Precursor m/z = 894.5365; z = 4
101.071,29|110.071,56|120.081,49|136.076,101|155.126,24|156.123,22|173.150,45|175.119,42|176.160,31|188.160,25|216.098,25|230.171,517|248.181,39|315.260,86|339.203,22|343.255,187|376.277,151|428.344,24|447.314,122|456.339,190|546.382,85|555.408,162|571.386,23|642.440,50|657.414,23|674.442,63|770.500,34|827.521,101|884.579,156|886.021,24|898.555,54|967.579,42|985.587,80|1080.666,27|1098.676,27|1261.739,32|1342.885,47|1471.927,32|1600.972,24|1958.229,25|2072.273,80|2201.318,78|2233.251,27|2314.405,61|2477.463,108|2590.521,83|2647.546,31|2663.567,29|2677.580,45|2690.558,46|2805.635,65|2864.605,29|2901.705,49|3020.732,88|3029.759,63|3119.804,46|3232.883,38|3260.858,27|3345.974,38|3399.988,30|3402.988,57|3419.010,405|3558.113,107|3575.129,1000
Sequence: [TMT6plex]-LLVSQGASIYIENK[TMT6plex]EEK[TMT6plex]TPLQVAK[TMT6plex] [99%]
Modified residues: a TMT 6/10/11-plex tag on the N-terminus, a TMT 6/10/11-plex tag on K14, a TMT 6/10/11-plex tag on K17 and a TMT 6/10/11-plex tag on K24 | Mass error: +0.3 ppm | Intensity explained: 79% | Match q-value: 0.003 | Protein: 26S proteasome non-ATPase regulatory subunit 10 (PSMD10, O75832) | Stretches of unproven order: P19-L20
Identified fragments: Q immonium at 101.071; Y immonium at 136.076; int. SQ at 216.098; cleaved tag at 230.171; a1 at 315.260; int. PLQ at 339.203; b1 at 343.255; y1 at 376.277; a2 at 428.344; y2 at 447.314; b2 at 456.339; y3 at 546.382; b3 at 555.408; b4 at 642.440; y4-NH3 at 657.414; y4 at 674.442; b5 at 770.500; b6 at 827.521; y6 at 884.579; b7 at 898.555; b8-H2O at 967.579; b8 at 985.587; b9-H2O at 1080.666; b9 at 1098.676; b10 at 1261.739; y8 at 1342.885; y9 at 1471.927; y10 at 1600.972; y11 at 1958.229; y12 at 2072.273; y13 at 2201.318; b16 at 2233.251; y14 at 2314.405; y15 at 2477.463; b17 at 2590.521; y17 at 2677.580; y19 at 2805.635; b20 at 2901.705; y21 at 3020.732; b21 at 3029.759; y22 at 3119.804; y23 at 3232.883; precursor at 3575.129

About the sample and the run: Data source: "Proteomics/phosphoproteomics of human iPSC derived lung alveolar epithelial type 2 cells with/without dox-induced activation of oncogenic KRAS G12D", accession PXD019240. Sample organism: Homo sapiens. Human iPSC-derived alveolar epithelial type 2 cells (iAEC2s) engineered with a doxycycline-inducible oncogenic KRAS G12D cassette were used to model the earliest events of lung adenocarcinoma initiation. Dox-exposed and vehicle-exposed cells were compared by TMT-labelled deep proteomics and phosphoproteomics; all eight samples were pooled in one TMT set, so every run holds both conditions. Conditions of this sample: strain: iPSC line with NKX2-1 GFP and SFTPC tdTomato reporters; material: iPSC-derived alveolar epithelial type 2 cells; genotype: doxycycline-inducible KRAS G12D in AAVS1; extract: whole proteome; tmt mix: doxycycline vs vehicle. Cleaved with trypsin. The instrument used was Q Exactive HF-X. The peak lists were processed by MaxQuant, which moves fragments of known charge to their 1+ m/z.